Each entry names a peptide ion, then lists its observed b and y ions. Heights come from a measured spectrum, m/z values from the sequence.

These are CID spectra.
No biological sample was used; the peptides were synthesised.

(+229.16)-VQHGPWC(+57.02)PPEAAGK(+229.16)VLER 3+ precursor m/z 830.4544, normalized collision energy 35
-----
	326.192;4% [b4^2]
	329.239;8% [b1]
	374.719;2% [b5^2]
	417.246;2% [y3]
	437.290;2% [y5^2]
	457.297;18% [b2]
	467.758;10% [b6^2]
	501.319;8% [y7^2]
	516.314;4% [y4]
	536.837;18% [y8^2]
	547.774;18% [b7^2]
	594.356;24% [b3]
	596.300;6% [b8^2]
	601.359;10% [y9^2]
	644.827;4% [b9^2]
	649.885;8% [y10^2]
	651.378;20% [b4]
	698.411;49% [y11^2]
	709.348;12% [b10^2]
	744.866;10% [b11^2]
	748.430;14% [b5]
	778.427;27% [y12^2]
	780.385;45% [b12^2]
	808.896;100% [b13^2]
	871.466;4% [y13^2]
	873.572;2% [y5]
	919.993;14% [y14^2]
	930.593;10% [y6]
	934.510;10% [b6]
	948.504;45% [y15^2]
	987.525;6% [b14^2]
	1001.630;10% [y7]
	1017.033;18% [y16^2]
	1037.059;4% [b15^2]
	1072.668;39% [y8]
	1081.062;8% [y17^2]
	1093.601;6% [b16^2]
	1094.540;14% [b7]
	1158.122;29% [b17^2]
	1201.710;2% [y9]
	1298.763;10% [y10]
	1395.816;27% [y11]
	1417.688;4% [b10]
	1555.846;2% [y12]
-----

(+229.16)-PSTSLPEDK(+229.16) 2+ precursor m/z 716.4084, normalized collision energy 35
-----
	359.203;4% [y4^2]
	376.276;100% [y1]
	414.255;10% [b2]
	415.745;2% [y5^2]
	491.303;27% [y2]
	515.303;16% [b3]
	602.335;61% [b4]
	620.345;6% [y3]
	717.398;2% [y4]
	812.472;3% [b6]
	830.482;19% [y5]
	917.514;21% [y6]
	941.514;20% [b7]
	1018.562;11% [y7]
	1056.541;82% [b8]
	1105.594;7% [y8]
-----

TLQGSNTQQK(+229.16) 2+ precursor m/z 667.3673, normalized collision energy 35
-----
	343.198;5% [b3]
	376.276;32% [y1]
	400.219;3% [b4]
	467.761;2% [y6^2]
	487.251;6% [b5]
	496.272;5% [y7^2]
	504.334;32% [y2]
	560.301;100% [y8^2]
	601.294;19% [b6]
	616.843;6% [y9^2]
	632.393;39% [y3]
	702.342;2% [b7]
	733.441;21% [y4]
	830.400;13% [b8]
	847.484;13% [y5]
	934.516;11% [y6]
	958.459;11% [b9]
	991.537;34% [y7]
	1119.596;2% [y8]
-----

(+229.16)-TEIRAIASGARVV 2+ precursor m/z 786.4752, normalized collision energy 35
-----
	331.218;4% [b1]
	373.256;1% [y3]
	444.293;3% [y4]
	457.287;3% [b6^2]
	460.260;18% [b2]
	492.806;3% [b7^2]
	500.307;4% [y10^2]
	501.314;1% [y5]
	556.849;43% [y11^2]
	564.832;3% [b9^2]
	573.345;5% [b3]
	588.346;4% [y6]
	600.351;6% [b10^2]
	621.370;5% [y12^2]
	659.383;9% [y7]
	678.401;100% [b11^2]
	727.936;32% [b12^2]
	729.446;14% [b4]
	772.468;9% [y8]
	800.483;1% [b5]
	843.505;20% [y9]
	913.567;4% [b6]
	984.604;4% [b7]
	999.606;1% [y10]
	1071.636;3% [b8]
	1112.690;13% [y11]
	1128.657;1% [b9]
	1199.695;4% [b10]
-----

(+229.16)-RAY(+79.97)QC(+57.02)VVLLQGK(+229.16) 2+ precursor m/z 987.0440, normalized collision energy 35
-----
	376.276;65% [y1]
	386.271;27% [b1]
	433.297;52% [y2]
	443.800;3% [y6^2]
	457.308;5% [b2]
	493.334;2% [y7^2]
	544.252;17% [b6^2]
	561.356;48% [y3]
	573.349;4% [y8^2]
	593.786;16% [b7^2]
	637.379;6% [y9^2]
	650.328;11% [b8^2]
	674.440;75% [y4]
	700.338;12% [b3]
	706.870;4% [b9^2]
	758.893;17% [y10^2]
	770.899;10% [b10^2]
	787.524;100% [y5]
	794.412;13% [y11^2]
	799.410;16% [b11^2]
	828.397;13% [b4]
	886.592;64% [y6]
	1087.496;43% [b6]
	1145.691;9% [y8]
	1186.564;76% [b7]
	1273.750;10% [y9]
	1299.648;71% [b8]
	1412.732;63% [b9]
	1516.780;18% [y10]
	1540.791;37% [b10]
	1587.817;34% [y11]
	1597.812;49% [b11]
-----

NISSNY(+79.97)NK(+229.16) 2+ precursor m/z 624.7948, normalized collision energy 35
-----
	228.134;19% [b2]
	315.166;8% [b3]
	376.276;64% [y1]
	402.198;3% [b4]
	424.199;10% [y4^2]
	467.715;25% [y5^2]
	490.319;37% [y2]
	511.231;100% [y6^2]
	516.241;12% [b5]
	567.773;30% [y7^2]
	733.348;29% [y3]
	759.271;10% [b6]
	847.391;20% [y4]
	873.314;14% [b7]
	934.423;30% [y5]
	1021.455;43% [y6]
-----

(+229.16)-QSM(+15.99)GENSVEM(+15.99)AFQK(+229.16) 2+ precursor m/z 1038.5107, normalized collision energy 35
-----
	358.229;14% [b1]
	376.276;29% [y1]
	504.334;29% [y2]
	651.403;29% [y3]
	714.356;14% [y10^2]
	722.440;29% [y4]
	778.360;14% [b5]
	869.475;29% [y5]
	892.403;14% [b6]
	998.518;100% [y6]
	1078.504;14% [b8]
	1207.546;29% [b9]
	1298.661;29% [y9]
	1572.687;14% [b12]
	1700.746;14% [b13]
-----

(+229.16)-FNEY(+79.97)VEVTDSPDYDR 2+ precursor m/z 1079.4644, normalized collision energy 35
-----
	377.239;5% [b1]
	453.209;24% [y3]
	491.282;8% [b2]
	568.236;5% [y4]
	620.324;8% [b3]
	648.291;2% [y11^2]
	665.289;11% [y5]
	752.321;100% [y6]
	834.327;1% [y13^2]
	863.354;11% [b4]
	867.348;9% [y7]
	891.349;2% [y14^2]
	962.422;11% [b5]
	968.396;29% [y8]
	1067.464;8% [y9]
	1091.465;16% [b6]
	1190.533;30% [b7]
	1196.507;7% [y10]
	1291.581;3% [b8]
	1295.575;7% [y11]
	1406.608;79% [b9]
	1493.640;5% [b10]
	1538.605;5% [y12]
	1590.693;1% [b11]
	1667.647;1% [y13]
	1705.720;12% [b12]
	1781.690;7% [y14]
	1983.810;9% [b14]
-----